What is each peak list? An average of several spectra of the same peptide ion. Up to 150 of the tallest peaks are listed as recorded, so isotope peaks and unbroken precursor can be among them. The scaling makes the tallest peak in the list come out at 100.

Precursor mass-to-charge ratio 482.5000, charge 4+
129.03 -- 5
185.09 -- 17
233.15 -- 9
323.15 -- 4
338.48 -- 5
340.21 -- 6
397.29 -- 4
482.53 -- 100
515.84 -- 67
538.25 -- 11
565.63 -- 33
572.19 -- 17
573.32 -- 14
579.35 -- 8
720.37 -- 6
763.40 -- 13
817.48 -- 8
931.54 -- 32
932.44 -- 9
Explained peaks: 538.25 [y4] | 931.54 [y8] | 515.84 [y9++] | 565.63 [y10++] | 572.19 [b5] | 932.44 [y8 M+1]
Candidate peptides:
1) DVENNILVVAQGHEHPR, 90%
Molecular formula: C82H131N27O27
Monoisotopic mass: 1925.9708 Da
Intensity explained: 46%
Source protein: tRNA-specific 2-thiouridylase MnmA (mnmA, P25745)
Location: 265-281

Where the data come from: Species: Escherichia coli. Fragment ions were generated by HCD. Fragment tolerance: 0.5 m/z.